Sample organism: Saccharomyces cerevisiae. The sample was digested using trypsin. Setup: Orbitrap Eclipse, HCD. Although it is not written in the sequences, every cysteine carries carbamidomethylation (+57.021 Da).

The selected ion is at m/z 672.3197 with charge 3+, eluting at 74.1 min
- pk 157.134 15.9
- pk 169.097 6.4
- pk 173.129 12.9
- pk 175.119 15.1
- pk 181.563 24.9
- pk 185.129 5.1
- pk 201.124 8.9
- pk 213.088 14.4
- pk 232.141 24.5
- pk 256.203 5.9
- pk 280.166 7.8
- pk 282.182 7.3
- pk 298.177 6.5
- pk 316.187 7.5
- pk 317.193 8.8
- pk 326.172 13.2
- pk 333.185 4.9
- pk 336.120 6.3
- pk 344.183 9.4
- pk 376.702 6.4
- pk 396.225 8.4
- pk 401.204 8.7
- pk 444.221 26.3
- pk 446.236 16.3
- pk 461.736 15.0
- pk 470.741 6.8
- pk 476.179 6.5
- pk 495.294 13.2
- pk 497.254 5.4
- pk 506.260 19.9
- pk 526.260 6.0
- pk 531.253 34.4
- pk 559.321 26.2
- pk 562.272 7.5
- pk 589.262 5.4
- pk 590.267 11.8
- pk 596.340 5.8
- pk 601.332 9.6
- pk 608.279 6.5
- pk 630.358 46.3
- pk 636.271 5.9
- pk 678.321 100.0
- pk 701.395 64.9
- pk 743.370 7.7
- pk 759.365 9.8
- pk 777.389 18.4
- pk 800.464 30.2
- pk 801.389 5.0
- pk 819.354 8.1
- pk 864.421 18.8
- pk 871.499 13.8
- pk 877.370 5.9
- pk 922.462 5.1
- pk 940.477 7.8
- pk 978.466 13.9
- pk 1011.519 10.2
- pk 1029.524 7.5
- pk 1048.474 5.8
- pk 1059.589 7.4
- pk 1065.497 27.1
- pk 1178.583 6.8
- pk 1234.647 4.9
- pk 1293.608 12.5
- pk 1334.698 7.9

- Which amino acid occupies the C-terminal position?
  Arginine, written R.

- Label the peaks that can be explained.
  175.119 -> y1 +R; 232.141 -> y2 +G; 444.221 -> y4 +PD; 531.253 -> y5 +S; 678.321 -> y6 +F; 777.389 -> y7 +V; 864.421 -> y8 +S; 978.466 -> y9 +N; 1065.497 -> y10 +S; 1178.583 -> y11 +L; 1293.608 -> y12 +D; 344.183 -> b3 +(+42.01)-TSI; 401.204 -> b4 +G; 1048.474 -> y10-NH3; 213.088 -> b2-H2O; 326.172 -> b3-H2O; 819.354 -> b8-H2O; 316.187 -> a3; 173.129 -> int. SI-CO; 201.124 -> int. SI; 336.120 -> int. GYD

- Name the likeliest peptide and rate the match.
  (+42.01)-TSIGTGYDLSNSVFSPDGR
Chance of being right: 0.99
Competing matches: none found

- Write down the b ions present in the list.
  b3 and b4.

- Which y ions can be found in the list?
  y1, y2, y4, y5, y6, y7, y8, y9, y10, y11 and y12.